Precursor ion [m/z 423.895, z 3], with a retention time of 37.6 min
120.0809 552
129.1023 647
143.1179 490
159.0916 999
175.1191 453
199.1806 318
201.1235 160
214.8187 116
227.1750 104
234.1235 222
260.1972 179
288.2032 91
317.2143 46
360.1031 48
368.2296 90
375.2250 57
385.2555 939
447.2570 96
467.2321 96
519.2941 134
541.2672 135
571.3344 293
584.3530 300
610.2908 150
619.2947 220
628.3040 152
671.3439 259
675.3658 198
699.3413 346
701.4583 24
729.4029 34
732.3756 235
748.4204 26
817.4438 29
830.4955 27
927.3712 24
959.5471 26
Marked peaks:
175.1191 → y1 +R
288.2032 → y2 +L
385.2555 → y3 +P
571.3344 → y4 +W
729.4029 → y6 +SA
541.2672 → b5
628.3040 → b6 +S
699.3413 → b7 +A
368.2296 → y3-NH3
610.2908 → b6-H2O
671.3439 → a7
159.0916 → imm. W
Call: GRPETSAWPLR (high, 99%)
Explained intensity: 47% | Cleavages seen: 6 of 10 | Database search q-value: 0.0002 | From protein: Zinc finger and BTB domain containing 10 (Zbtb10, E9Q8X5) | Order not fixed by the main ion series: G1-T5

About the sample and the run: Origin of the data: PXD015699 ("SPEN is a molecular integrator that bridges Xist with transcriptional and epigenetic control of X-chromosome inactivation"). The biological source of the sample is Mus musculus. Conditions of this sample: material: nuclear extract; extract: GFP-trap immunoprecipitate. The protease used was trypsin. Instrument: Q Exactive HF-X; fragmentation: HCD.